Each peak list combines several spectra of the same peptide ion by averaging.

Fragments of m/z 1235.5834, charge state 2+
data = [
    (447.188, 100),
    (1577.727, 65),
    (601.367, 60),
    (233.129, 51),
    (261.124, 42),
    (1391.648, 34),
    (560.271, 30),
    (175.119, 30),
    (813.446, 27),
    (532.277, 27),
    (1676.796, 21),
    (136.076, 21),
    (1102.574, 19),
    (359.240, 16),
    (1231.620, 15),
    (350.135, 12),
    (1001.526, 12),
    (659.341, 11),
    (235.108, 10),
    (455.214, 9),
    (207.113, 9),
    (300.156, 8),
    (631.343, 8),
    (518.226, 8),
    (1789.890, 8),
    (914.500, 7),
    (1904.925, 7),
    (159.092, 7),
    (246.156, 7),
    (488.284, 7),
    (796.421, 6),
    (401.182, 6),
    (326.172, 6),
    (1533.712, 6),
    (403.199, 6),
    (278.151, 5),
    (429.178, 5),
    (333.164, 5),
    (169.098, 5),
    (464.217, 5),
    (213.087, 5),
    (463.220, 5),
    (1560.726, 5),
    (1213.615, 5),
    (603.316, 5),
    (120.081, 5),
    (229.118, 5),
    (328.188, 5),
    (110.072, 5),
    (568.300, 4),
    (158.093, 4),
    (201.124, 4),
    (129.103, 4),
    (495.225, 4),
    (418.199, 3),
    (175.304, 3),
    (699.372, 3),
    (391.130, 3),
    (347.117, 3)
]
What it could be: {"YAPYADLVWC(+57.02)ETSTPDLELAR": "99%"}
Modified residues: carbamidomethylation on C10 | Elemental formula: C111H164N26O36S | Monoisotopic mass: 2469.1522 Da | Explained intensity: 86% | Cleavages seen: 16 of 20 | Taxon: Escherichia coli | Order not shown by the fragments: Y1-A2, P3-Y4, A5-D6, P15-D16
Ion assignments: immonium Y = 136.076, y1-17 = 158.093, immonium W = 159.092, internal AP = 169.098, y1 = 175.119, internal DL-28 = 201.124, a2 = 207.113, internal PD = 213.087, internal DL = 229.118, internal PY-28 = 233.129, b2 = 235.108, y2 = 246.156, internal PY = 261.124, internal ADL = 300.156, internal PDL = 326.172, internal DLV = 328.188, internal WC(+57.02) = 347.117, internal YAD = 350.135, y3 = 359.240, internal C(+57.02)ET = 391.130, internal APYA = 403.199, internal PYAD = 447.188, internal PDLE = 455.214, internal YADL = 463.220, y4 = 488.284, b4 = 495.225, internal PYADL = 560.271, internal PDLEL = 568.300, y5 = 601.367, internal PYADLV = 659.341, y6-17 = 699.372, y7-17 = 796.421, y7 = 813.446, y8 = 914.500, y9 = 1001.526, y10 = 1102.574, y11-18 = 1213.615, y11 = 1231.620, y12 = 1391.648, y13 = 1577.727, y14 = 1676.796, y15 = 1789.890

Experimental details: Sample organism: Escherichia coli. Fragmentation technique: HCD.